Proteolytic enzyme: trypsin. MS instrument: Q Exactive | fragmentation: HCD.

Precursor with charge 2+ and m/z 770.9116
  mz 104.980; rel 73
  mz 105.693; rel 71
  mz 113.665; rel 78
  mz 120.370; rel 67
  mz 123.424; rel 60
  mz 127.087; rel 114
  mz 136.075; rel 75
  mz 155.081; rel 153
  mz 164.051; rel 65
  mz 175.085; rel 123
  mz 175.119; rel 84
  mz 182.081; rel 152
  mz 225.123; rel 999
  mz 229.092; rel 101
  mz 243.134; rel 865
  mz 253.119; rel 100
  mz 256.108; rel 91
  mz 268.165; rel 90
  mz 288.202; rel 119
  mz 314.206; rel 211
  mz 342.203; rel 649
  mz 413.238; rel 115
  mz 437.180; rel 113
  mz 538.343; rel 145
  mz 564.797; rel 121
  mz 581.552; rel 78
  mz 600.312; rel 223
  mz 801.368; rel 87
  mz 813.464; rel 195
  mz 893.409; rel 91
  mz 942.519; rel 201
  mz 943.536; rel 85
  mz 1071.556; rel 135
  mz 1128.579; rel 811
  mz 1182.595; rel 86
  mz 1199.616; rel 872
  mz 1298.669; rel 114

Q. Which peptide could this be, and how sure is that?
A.
  [Acetyl]-SLVAGEEFQHILR (confident)

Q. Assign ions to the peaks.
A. 175.119 is y1 | 288.202 is y2 | 538.343 is y4 | 813.464 is y6 | 942.519 is y7 | 1071.556 is y8 | 1128.579 is y9 | 564.797 is y9^2 | 1199.616 is y10 | 600.312 is y10^2 | 1298.669 is y11 | 243.134 is b2 | 342.203 is b3 | 413.238 is b4 | 1182.595 is y10-NH3 | 225.123 is b2-H2O | 314.206 is a3

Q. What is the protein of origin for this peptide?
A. 40S ribosomal protein S18 (LOC112282730, A9SF68), residues 2 to 14.

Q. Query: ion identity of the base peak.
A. The ion b2-H2O gives the peak at m/z 225.123; it corresponds to the first 2 residues (SL), charge 1+ after loss of water.